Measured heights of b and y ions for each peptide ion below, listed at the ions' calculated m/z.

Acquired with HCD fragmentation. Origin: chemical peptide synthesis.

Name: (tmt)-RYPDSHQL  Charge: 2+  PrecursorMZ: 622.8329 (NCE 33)
(260.160; 17) (y2)
(381.211; 39) (b4++)
(386.271; 19) (b1)
(397.219; 9) (y3)
(424.727; 9) (b5++)
(484.251; 46) (y4)
(493.256; 75) (b6++)
(557.286; 100) (b7++)
(761.414; 68) (b4)
(848.446; 7) (b5)
(985.505; 32) (b6)

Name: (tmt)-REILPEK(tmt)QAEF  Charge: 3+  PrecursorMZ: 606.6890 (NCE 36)
(166.086; 50) (y1)
(193.639; 10) (b1++)
(258.161; 63) (b2++)
(295.129; 6) (y2)
(314.703; 38) (b3++)
(371.245; 54) (b4++)
(386.271; 12) (b1)
(419.771; 17) (b5++)
(484.292; 54) (b6++)
(494.225; 4) (y4)
(515.314; 23) (b2)
(539.293; 15) (y7++)
(628.398; 33) (b3)
(662.921; 96) (b7++)
(726.951; 100) (b8++)
(741.482; 71) (b4)
(762.469; 60) (b9++)
(826.990; 38) (b10++)
(851.482; 42) (y5)
(967.577; 29) (b6)
(980.525; 19) (y6)
(1077.578; 77) (y7)
(1190.662; 6) (y8)
(1303.746; 4) (y9)

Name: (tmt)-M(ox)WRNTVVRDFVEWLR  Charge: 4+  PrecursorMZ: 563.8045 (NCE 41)
(175.119; 100) (y1)
(288.203; 12) (y2)
(360.197; 3) (b3++)
(377.206; 6) (b1)
(467.742; 3) (b5++)
(468.585; 5) (b9+++)
(474.282; 32) (y3)
(517.276; 5) (b6++)
(517.608; 3) (b10+++)
(560.799; 4) (y8++)
(566.810; 4) (b7++)
(593.645; 6) (b12+++)
(603.325; 41) (y4)
(610.333; 12) (y9++)
(626.004; 10) (y14+++)
(659.867; 18) (y10++)
(693.366; 4) (b14+++)
(702.393; 16) (y5)
(710.391; 11) (y11++)
(719.386; 6) (b3)
(767.412; 23) (y12++)
(833.429; 4) (b4)
(849.462; 15) (y6)
(964.489; 6) (y7)

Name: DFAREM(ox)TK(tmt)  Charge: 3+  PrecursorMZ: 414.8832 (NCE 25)
(263.103; 6) (b2)
(376.276; 9) (y1)
(455.255; 11) (y5++)
(477.323; 6) (y2)
(490.773; 100) (y6++)
(564.308; 4) (y7++)
(619.283; 1) (b5)

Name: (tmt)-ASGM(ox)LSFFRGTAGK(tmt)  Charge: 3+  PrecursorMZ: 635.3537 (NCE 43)
(301.207; 61) (b1)
(376.276; 38) (y1)
(388.239; 27) (b2)
(409.756; 8) (y6++)
(433.297; 74) (y2)
(445.261; 39) (b3)
(483.290; 11) (y7++)
(504.334; 64) (y3)
(556.824; 33) (y8++)
(592.296; 21) (b4)
(600.340; 27) (y9++)
(605.382; 30) (y4)
(656.882; 19) (y10++)
(662.403; 100) (y5)
(705.380; 5) (b5)
(792.412; 14) (b6)
(1112.641; 4) (y8)
(1199.673; 3) (y9)

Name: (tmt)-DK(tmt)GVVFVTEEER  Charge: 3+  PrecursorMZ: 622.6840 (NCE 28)
(175.119; 53) (y1)
(304.162; 100) (y2)
(345.197; 21) (b1)
(351.731; 12) (b2++)
(380.242; 13) (b3++)
(429.776; 57) (b4++)
(433.204; 22) (y3)
(479.310; 57) (b5++)
(552.845; 55) (b6++)
(562.247; 4) (y4)
(602.379; 51) (b7++)
(652.903; 21) (b8++)
(663.294; 18) (y5)
(717.424; 26) (b9++)
(761.427; 14) (y11++)
(781.945; 52) (b10++)
(846.466; 17) (b11++)
(858.545; 3) (b4)
(909.431; 18) (y7)
(957.613; 2) (b5)
(1008.500; 12) (y8)
(1164.589; 4) (y10)

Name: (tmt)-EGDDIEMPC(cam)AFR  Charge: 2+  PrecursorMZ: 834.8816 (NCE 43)
(175.119; 47) (y1)
(322.187; 8) (y2)
(359.213; 41) (b1)
(393.224; 8) (y3)
(416.234; 6) (b2)
(531.261; 28) (b3)
(646.288; 100) (b4)
(650.308; 18) (y5)
(759.372; 27) (b5)
(781.348; 31) (y6)
(888.415; 61) (b6)
(910.391; 7) (y7)
(1019.455; 14) (b7)
(1023.475; 22) (y8)
(1138.502; 14) (y9)
(1310.550; 5) (y11)

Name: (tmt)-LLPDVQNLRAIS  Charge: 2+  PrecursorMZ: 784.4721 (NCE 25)
(343.254; 52) (b1)
(446.272; 3) (y4)
(456.338; 100) (b2)
(559.356; 3) (y5)
(613.349; 4) (y11++)
(639.890; 15) (b9++)
(668.418; 63) (b4)
(673.399; 4) (y6)
(675.409; 9) (b10++)
(731.951; 60) (b11++)
(767.486; 5) (b5)
(801.458; 3) (y7)
(895.545; 4) (b6)
(900.526; 49) (y8)
(1009.588; 3) (b7)
(1112.606; 44) (y10)
(1225.690; 12) (y11)

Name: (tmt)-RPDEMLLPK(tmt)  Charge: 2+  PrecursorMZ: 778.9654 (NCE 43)
(364.200; 4) (b4++)
(376.276; 22) (y1)
(386.271; 40) (b1)
(429.721; 4) (b5++)
(473.328; 100) (y2)
(483.324; 4) (b2)
(486.263; 3) (b6++)
(586.413; 9) (y3)
(598.351; 46) (b3)
(699.497; 2) (y4)
(727.394; 10) (b4)
(858.434; 6) (b5)
(959.580; 3) (y6)
(971.518; 10) (b6)
(1084.602; 7) (b7)
(1171.659; 3) (y8)

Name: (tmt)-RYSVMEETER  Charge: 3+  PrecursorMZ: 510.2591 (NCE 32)
(175.119; 100) (y1)
(193.639; 13) (b1++)
(275.171; 6) (b2++)
(304.162; 8) (y2)
(318.687; 19) (b3++)
(368.221; 11) (b4++)
(386.271; 2) (b1)
(397.671; 8) (y6++)
(405.209; 39) (y3)
(433.741; 19) (b5++)
(498.263; 53) (b6++)
(534.252; 50) (y4)
(562.784; 76) (b7++)
(613.308; 47) (b8++)
(663.294; 72) (y5)
(677.829; 89) (b9++)
(735.435; 5) (b4)
(794.335; 64) (y6)
(866.476; 4) (b5)
(893.403; 11) (y7)
(980.435; 7) (y8)
(995.518; 3) (b6)
(1124.561; 3) (b7)
(1143.499; 6) (y9)
(1225.608; 2) (b8)

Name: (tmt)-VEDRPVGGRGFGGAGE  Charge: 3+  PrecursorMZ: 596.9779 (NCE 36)
(148.060; 22) (y1)
(205.082; 44) (y2)
(329.239; 11) (b1)
(365.208; 100) (b4++)
(458.281; 33) (b2)
(573.308; 44) (b3)
(608.813; 67) (y13++)
(666.326; 33) (y14++)
(864.396; 11) (y10)
(1060.517; 33) (y12)

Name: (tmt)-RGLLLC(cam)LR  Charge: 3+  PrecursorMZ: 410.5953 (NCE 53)
(175.119; 100) (y1)
(193.639; 40) (b1++)
(222.150; 44) (b2++)
(278.692; 25) (b3++)
(288.203; 18) (y2)
(335.234; 13) (b4++)
(386.271; 8) (b1)
(391.776; 2) (b5++)
(443.293; 10) (b2)
(448.234; 25) (y3)
(556.377; 20) (b3)
(561.318; 16) (y4)
(669.461; 10) (b4)
(674.402; 5) (y5)